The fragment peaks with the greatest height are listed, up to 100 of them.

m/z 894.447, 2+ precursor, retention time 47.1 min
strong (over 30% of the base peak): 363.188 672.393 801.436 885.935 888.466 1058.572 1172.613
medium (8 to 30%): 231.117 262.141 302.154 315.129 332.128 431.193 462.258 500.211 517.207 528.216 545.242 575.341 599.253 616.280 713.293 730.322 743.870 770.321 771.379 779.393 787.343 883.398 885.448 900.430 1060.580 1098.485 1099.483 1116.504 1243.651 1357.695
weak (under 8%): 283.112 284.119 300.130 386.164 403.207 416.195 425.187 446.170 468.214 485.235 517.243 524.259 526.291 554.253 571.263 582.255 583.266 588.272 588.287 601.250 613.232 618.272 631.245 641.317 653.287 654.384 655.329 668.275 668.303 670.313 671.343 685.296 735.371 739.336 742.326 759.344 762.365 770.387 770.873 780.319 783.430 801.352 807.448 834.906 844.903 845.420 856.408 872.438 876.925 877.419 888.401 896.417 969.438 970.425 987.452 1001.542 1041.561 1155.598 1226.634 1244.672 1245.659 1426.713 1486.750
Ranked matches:
  VMAENANGLSEPLVTDK (confidence 0.99)
Modifications: none
Theoretical neutral mass: 1786.8771 Da
Matched intensity: 80%
Cleavages seen: 15 of 16
Order not shown by the fragments: D16-K17
Peaks accounted for:
* 262.141 = y(2)+
* 363.188 = y(3)+
* 462.258 = y(4)+
* 575.341 = y(5)+
* 672.393 = y(6)+
* 801.436 = y(7)+
* 888.466 = y(8)+
* 1001.542 = y(9)+
* 1058.572 = y(10)+
* 1172.613 = y(11)+
* 1243.651 = y(12)+
* 1357.695 = y(13)+
* 1486.750 = y(14)+
* 743.870 = y(14)++
* 779.393 = y(15)++
* 844.903 = y(16)++
* 231.117 = b(2)+
* 302.154 = b(3)+
* 431.193 = b(4)+
* 545.242 = b(5)+
* 616.280 = b(6)+
* 730.322 = b(7)+
* 787.343 = b(8)+
* 900.430 = b(9)+
* 987.452 = b(10)+
* 1116.504 = b(11)+
* 654.384 = y(6)-H2O+
* 783.430 = y(7)-H2O+
* 1041.561 = y(10)-NH3+
* 1155.598 = y(11)-NH3+
* 1226.634 = y(12)-NH3+
* 735.371 = y(14)-NH3++
* 770.387 = y(15)-H2O++
* 770.873 = y(15)-NH3++
* 528.216 = b(5)-NH3+
* 599.253 = b(6)-NH3+
* 713.293 = b(7)-NH3+
* 770.321 = b(8)-NH3+
* 883.398 = b(9)-NH3+
* 969.438 = b(10)-H2O+
* 970.425 = b(10)-NH3+
* 1098.485 = b(11)-H2O+
* 1099.483 = b(11)-NH3+
* 517.243 = a(5)+
* 759.344 = a(8)+
* 885.448 = precursor-H2O++
* 885.935 = precursor-NH3++
* 300.130 = internal NAN
* 315.129 = internal AEN
* 332.128 = internal MAE
* 386.164 = internal AENA
* 446.170 = internal MAEN
* 526.291 = internal PLVTD
* 771.379 = y(15)-NH3++ isotope

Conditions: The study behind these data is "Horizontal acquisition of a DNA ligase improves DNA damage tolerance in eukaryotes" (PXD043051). Taxonomy: Adineta vaga. Sample details: material: whole animal soluble protein extract. Digestion enzyme: trypsin. MS instrument: timsTOF Pro.